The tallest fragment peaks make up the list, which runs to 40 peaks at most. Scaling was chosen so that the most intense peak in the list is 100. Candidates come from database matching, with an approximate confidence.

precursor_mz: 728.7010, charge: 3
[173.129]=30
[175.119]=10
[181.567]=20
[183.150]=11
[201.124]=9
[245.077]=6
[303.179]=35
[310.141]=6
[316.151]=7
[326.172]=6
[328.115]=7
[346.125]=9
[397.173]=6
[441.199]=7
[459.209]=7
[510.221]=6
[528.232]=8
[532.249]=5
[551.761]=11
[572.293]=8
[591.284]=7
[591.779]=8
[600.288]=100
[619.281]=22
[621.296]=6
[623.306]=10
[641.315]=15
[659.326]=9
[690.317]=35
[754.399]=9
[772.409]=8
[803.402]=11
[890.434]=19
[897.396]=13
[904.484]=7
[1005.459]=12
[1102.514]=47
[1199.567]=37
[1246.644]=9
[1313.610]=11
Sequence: SLDETLLVNPPDSLASNDQR
Confidence: 0.99
Other possibilities: nothing close
Modifications: none | Error: +4.8 ppm | Explained intensity: 83% | Bonds covered: 15 of 19 | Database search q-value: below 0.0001 | Organism: Saccharomyces cerevisiae | Observed mass: 2183.081 Da
Peak annotations:
175.119: y1+
303.179: y2+
532.249: y4+
619.281: y5+
310.141: y5++
690.317: y6+
803.402: y7+
890.434: y8+
1005.459: y9+
1102.514: y10+
551.761: y10++
1199.567: y11+
600.288: y11++
1313.610: y12+
201.124: b2+
316.151: b3+
659.326: b6+
772.409: b7+
591.284: y11-H2O++
591.779: y11-NH3++
528.232: b5-H2O+
641.315: b6-H2O+
754.399: b7-H2O+
173.129: a2+
245.077: internal-DE
328.115: internal-DET-H2O
346.125: internal-DET
397.173: internal-PPDS
459.209: internal-LDET

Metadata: The analysed material came from Saccharomyces cerevisiae. Sample conditions: material: cells; medium: medium lacking leucine and uracil. The protease here was trypsin. Spectra were acquired by HCD fragmentation; the instrument was Orbitrap Eclipse.